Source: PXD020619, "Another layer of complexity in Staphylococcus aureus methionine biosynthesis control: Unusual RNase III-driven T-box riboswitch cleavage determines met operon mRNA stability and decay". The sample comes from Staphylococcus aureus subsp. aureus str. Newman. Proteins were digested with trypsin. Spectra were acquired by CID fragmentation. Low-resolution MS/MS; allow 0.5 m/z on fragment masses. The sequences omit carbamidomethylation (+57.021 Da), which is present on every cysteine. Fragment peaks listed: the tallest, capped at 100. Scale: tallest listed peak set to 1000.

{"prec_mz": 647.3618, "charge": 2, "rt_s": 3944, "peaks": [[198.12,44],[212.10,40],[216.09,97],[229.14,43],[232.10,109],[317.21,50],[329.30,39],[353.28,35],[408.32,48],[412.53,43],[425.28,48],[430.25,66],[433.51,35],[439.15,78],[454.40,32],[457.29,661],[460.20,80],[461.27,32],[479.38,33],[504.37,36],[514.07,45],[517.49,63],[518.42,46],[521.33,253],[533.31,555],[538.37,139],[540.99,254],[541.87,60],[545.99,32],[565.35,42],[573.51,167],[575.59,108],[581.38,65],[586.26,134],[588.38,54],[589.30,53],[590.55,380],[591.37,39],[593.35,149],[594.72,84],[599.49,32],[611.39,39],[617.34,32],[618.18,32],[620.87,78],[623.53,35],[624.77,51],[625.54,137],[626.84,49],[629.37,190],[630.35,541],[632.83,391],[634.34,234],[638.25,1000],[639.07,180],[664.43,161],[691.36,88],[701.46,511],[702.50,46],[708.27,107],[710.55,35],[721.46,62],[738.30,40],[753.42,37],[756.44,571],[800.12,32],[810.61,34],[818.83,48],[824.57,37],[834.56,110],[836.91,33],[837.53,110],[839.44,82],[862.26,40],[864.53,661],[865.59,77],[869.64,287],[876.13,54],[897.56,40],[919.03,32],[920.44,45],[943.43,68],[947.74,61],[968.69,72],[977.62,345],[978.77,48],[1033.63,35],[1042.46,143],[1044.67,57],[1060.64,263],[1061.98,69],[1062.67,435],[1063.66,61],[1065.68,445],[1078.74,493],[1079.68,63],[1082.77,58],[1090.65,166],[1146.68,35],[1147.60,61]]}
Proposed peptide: SKTLYAGIIDGR
Estimated probability: 99%
Precursor mass error: +0.2 ppm
Share of listed intensity explained: 42%
Cleavages seen: 9 of 11
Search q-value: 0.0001
Measured neutral mass: 1292.709 Da
Stretches of unproven order: S1-K2, G11-R12
Marked peaks: 638.25: parent-H2O^2+, 864.53: y8, 630.35: y6, 701.46: y7, 1078.74: y10, 1062.67: b10, 977.62: y9, 1060.64: y10-H2O, 573.51: y5, 664.43: b6, 593.35: b5, 834.56: b8, 232.10: y2, 216.09: b2, 865.59: y8 13C, 430.25: b4, 1079.68: y10 13C, 721.46: b7, 1063.66: b10 13C, 947.74: b9, 1044.67: b10-H2O, 317.21: b3, 978.77: y9 13C, 702.50: y7 13C, 198.12: b2-H2O, 565.35: a5, 329.30: y3-H2O